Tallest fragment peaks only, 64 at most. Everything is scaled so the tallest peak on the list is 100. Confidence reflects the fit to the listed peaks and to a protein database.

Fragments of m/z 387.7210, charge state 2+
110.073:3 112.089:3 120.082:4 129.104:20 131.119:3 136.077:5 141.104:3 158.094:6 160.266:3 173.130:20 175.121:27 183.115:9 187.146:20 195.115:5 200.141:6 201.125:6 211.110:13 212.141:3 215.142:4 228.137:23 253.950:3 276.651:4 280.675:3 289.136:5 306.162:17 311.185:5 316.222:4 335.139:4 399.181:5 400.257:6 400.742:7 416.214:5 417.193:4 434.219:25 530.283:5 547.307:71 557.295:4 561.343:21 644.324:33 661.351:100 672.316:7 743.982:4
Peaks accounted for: 661.351 (y5), 547.307 (y4), 644.324 (y5-17), 175.121 (y1), 434.219 (y3), 228.137 (b2), 306.162 (y2), 211.110 (b2-17), 158.094 (y1-17), 200.141 (a2), 530.283 (y4-17), 289.136 (y2-17), 416.214 (y3-18), 417.193 (y3-17), 112.089 (immonium R-17)
Candidates:
* LNIQMR	low
* INLQMR	very low
Precursor neutral mass: 773.427 Da

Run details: Taxon: Homo sapiens. The enzyme used for digestion was trypsin. The fragmentation method was HCD.